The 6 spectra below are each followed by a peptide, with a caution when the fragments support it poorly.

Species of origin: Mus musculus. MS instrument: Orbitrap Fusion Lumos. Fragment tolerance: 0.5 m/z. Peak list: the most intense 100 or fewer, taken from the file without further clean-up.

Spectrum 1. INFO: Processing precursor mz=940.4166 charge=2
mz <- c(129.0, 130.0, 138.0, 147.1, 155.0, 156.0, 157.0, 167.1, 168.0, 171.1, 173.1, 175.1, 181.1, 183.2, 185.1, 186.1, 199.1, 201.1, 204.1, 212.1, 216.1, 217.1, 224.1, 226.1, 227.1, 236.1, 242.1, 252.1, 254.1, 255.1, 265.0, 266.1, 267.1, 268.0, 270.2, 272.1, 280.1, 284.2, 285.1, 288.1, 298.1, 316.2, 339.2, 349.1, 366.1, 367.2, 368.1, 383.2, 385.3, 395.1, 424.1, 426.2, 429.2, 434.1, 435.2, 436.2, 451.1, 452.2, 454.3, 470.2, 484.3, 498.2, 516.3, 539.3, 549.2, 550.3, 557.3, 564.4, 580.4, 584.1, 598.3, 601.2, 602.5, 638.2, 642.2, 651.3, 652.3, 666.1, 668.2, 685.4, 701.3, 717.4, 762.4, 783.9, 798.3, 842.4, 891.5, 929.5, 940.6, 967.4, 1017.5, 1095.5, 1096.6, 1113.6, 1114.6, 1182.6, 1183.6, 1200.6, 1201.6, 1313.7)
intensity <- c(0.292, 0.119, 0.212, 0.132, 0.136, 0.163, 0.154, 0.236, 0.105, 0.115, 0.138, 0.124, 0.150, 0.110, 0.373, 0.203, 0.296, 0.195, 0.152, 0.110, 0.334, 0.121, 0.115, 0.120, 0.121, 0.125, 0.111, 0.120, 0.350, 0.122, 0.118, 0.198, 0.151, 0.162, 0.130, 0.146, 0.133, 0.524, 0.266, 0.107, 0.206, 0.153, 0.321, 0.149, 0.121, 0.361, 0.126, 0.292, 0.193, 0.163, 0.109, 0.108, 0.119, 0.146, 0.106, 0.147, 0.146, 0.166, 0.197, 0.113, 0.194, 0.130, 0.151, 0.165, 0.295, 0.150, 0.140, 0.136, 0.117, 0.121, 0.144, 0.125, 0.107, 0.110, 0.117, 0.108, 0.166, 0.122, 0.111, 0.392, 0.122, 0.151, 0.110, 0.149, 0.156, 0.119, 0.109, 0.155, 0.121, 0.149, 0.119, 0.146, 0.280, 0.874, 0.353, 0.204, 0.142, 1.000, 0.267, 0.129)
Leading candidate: TNS[Phospho]PSISPSMLSNAEHK [0.98]
Error: +0.2 ppm; Protein's organism: Mus musculus; Order not shown by the fragments: T1-N2, P4-S5, P8-S9, A14-E15
Fragment assignments: 1200.6 = y11, 1113.6 = y10, 284.2 = y2, 685.4 = y6, 1114.6 = y10 13C, 216.1 = b2, 199.1 = b2-NH3, 549.2 = b5-H2O, 383.2 = b3, 1096.6 = y10-NH3, 1201.6 = y11 13C, 1182.6 = y11-H2O, 484.3 = y4, 452.2 = a4, 539.3 = a5, 798.3 = y7, 929.5 = y8, 598.3 = y5, 557.3 = y10 2+, 147.1 = y1, 1313.7 = y12, 366.1 = b3-NH3, 891.5 = precursor-H3PO4 2+

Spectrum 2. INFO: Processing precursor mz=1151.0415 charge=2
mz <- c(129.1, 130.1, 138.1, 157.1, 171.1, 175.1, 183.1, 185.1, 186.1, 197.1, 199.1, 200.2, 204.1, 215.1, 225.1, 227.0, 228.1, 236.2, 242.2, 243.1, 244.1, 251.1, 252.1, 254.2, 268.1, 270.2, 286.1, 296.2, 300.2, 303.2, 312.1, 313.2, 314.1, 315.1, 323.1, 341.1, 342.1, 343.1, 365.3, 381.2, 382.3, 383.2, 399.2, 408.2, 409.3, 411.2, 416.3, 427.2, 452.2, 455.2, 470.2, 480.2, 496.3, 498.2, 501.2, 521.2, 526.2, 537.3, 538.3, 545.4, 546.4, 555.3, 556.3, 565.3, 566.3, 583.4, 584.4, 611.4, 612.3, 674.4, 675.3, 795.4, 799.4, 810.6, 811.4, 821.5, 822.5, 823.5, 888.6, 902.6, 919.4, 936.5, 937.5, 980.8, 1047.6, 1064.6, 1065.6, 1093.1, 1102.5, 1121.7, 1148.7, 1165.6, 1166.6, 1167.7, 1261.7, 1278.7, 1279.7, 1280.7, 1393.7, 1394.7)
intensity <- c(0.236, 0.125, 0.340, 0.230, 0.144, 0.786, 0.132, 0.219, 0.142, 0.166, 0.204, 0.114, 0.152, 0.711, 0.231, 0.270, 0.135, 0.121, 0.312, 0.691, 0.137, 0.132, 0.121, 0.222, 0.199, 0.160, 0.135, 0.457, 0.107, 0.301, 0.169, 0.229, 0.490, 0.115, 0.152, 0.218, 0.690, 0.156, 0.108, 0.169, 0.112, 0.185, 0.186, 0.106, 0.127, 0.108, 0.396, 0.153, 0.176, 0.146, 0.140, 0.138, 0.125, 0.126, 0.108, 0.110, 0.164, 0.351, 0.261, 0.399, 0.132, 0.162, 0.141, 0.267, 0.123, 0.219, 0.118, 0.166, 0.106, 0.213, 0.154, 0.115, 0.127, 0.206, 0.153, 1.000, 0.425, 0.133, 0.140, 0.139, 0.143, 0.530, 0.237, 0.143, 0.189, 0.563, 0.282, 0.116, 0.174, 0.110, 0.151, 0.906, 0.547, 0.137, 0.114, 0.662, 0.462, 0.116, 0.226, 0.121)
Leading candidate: unidentified

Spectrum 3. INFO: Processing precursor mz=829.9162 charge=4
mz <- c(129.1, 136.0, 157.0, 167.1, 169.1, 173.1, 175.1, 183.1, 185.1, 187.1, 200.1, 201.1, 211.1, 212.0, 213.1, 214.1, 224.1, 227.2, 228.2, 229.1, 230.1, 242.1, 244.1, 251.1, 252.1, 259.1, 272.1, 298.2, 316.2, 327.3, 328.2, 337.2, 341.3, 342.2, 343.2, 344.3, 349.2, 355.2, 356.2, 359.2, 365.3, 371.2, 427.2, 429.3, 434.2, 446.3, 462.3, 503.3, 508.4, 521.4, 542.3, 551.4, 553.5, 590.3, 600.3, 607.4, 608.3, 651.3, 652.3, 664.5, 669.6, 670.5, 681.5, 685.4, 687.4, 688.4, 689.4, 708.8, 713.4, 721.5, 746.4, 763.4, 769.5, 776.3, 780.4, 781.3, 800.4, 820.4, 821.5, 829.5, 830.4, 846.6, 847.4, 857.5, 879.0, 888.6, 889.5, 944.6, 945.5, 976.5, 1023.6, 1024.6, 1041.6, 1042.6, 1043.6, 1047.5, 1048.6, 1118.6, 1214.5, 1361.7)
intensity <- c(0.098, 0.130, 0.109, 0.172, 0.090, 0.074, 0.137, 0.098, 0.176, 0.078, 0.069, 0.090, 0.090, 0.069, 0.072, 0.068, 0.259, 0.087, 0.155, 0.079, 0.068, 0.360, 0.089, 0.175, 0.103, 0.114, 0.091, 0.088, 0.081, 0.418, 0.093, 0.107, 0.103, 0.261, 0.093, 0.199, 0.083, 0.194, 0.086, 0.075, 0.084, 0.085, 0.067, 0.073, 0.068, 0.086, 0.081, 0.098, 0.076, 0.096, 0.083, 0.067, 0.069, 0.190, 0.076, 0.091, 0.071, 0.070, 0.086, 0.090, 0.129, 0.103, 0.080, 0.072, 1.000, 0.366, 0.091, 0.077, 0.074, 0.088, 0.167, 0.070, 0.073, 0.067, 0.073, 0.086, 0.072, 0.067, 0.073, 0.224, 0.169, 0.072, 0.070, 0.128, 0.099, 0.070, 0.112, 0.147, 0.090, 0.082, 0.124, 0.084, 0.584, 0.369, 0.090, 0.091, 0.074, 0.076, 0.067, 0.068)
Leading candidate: no reliable match

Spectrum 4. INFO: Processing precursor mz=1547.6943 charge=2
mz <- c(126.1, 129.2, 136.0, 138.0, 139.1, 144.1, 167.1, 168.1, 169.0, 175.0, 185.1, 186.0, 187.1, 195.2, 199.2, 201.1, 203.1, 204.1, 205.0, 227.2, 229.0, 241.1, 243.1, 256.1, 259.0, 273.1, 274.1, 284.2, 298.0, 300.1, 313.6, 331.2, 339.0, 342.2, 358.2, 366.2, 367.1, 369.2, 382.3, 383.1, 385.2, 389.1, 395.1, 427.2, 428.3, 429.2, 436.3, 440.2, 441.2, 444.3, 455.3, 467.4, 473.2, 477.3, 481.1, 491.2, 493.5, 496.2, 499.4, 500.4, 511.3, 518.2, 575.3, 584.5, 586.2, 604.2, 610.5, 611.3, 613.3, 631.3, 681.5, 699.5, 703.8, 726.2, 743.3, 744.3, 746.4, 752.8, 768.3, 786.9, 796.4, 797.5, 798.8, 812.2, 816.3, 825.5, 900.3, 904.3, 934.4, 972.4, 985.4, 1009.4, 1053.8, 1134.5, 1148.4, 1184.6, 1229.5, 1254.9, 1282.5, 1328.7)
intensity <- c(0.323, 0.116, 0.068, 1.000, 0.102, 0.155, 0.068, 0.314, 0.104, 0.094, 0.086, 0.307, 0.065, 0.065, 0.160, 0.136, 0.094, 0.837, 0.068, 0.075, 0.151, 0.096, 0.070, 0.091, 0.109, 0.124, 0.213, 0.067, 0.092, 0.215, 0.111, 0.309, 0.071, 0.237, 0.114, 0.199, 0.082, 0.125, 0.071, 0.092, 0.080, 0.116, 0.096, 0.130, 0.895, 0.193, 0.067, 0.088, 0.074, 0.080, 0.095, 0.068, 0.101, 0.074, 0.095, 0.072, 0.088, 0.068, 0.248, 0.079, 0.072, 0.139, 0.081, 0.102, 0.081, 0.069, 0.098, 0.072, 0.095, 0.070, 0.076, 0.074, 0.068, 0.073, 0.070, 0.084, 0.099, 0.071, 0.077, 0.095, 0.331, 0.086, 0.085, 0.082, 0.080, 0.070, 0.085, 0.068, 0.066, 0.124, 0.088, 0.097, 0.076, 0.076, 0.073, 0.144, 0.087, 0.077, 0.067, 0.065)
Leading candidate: no peptide assigned

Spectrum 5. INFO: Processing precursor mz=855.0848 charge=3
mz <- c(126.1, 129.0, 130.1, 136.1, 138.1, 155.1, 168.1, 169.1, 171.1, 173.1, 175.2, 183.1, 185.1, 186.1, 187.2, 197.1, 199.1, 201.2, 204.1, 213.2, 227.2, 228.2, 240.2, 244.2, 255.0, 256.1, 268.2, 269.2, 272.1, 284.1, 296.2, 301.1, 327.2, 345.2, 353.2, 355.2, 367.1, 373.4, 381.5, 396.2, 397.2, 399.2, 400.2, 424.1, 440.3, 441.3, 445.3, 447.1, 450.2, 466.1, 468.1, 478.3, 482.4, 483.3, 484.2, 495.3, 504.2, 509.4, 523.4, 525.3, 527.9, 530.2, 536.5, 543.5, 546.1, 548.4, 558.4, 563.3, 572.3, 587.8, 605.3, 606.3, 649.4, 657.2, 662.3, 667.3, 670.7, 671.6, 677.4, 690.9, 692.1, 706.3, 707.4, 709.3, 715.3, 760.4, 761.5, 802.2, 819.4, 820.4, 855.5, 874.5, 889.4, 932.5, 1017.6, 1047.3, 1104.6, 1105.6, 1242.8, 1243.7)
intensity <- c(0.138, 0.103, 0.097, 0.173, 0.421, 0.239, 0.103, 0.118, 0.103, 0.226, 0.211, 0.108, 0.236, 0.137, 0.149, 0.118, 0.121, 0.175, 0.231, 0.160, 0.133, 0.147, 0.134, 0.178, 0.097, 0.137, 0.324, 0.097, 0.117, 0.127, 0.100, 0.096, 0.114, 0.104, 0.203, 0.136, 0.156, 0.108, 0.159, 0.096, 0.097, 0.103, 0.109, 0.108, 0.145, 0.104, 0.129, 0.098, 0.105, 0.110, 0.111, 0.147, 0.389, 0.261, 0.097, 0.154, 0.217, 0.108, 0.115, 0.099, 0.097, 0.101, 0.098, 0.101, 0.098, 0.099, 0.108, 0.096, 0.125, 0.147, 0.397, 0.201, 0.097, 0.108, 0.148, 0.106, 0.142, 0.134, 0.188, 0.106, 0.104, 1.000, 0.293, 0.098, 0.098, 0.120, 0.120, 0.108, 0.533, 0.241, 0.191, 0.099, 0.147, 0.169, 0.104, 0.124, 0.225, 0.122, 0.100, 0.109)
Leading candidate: VTPGILNLS[Phospho]PDNSAGDLLTTSQNR [0.60]; or VTPGILNLSPDNS[Phospho]AGDLLTTSQNR [0.20]; or VT[Phospho]PGILNLSPDNSAGDLLTTSQNR [0.20]
Same sequence; the site is what is uncertain.
Protein's organism: Mus musculus
Fragment assignments (top candidate): 706.3 = y6, 819.4 = y7, 605.3 = y5, 707.4 = y6 13C, 820.4 = y7 13C, 1104.6 = y10, 504.2 = y4, 175.2 = y1, 606.3 = y5 13C, 201.2 = b2, 932.5 = y8, 440.3 = a5, 355.2 = b4, 1105.6 = y10 13C, 327.2 = a4, 400.2 = y3-NH3, 399.2 = y3-H2O

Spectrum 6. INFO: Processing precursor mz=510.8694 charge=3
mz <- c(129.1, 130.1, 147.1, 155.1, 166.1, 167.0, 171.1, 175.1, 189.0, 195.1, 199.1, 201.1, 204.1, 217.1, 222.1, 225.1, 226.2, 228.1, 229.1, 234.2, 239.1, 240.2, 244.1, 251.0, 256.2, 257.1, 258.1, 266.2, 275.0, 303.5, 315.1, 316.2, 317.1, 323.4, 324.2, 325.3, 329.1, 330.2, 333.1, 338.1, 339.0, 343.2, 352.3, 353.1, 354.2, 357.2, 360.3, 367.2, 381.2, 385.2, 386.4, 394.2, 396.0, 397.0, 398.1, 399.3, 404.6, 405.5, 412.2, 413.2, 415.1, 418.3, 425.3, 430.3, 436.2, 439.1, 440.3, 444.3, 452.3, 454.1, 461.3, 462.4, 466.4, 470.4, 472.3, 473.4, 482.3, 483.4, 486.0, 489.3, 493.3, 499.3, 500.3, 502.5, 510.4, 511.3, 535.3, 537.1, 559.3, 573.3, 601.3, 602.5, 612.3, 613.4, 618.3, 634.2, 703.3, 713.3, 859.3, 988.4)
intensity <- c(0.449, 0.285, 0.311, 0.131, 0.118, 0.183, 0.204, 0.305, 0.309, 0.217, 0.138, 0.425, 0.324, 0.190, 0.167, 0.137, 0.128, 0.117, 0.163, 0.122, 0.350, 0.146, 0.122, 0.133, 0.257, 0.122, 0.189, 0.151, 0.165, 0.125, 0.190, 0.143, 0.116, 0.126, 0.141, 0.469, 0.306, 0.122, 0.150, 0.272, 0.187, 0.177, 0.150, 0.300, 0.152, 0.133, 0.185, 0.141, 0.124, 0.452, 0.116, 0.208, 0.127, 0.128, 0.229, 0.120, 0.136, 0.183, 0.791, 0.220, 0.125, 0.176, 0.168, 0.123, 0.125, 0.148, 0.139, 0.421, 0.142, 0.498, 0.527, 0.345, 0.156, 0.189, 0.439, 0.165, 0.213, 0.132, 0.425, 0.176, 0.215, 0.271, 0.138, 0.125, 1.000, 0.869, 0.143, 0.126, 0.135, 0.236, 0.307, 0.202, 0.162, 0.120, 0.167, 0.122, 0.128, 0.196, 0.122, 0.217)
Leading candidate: RVESEES[Phospho]GDEEGK [0.99]
Error: -1.2 ppm; Protein's organism: Mus musculus; Order not shown by the fragments: R1-V2, E6-S7, G8-D9
Fragment assignments: 385.2 = b3, 129.1 = a1 or y1-H2O, 472.3 = b4, 204.1 = y2, 147.1 = y1, 601.3 = b5, 256.2 = b2, 473.4 = b4 13C, 333.1 = y3, 535.3 = b9 2+, 367.2 = b3-H2O, 703.3 = y7-H3PO4, 634.2 = y6, 386.4 = b3 13C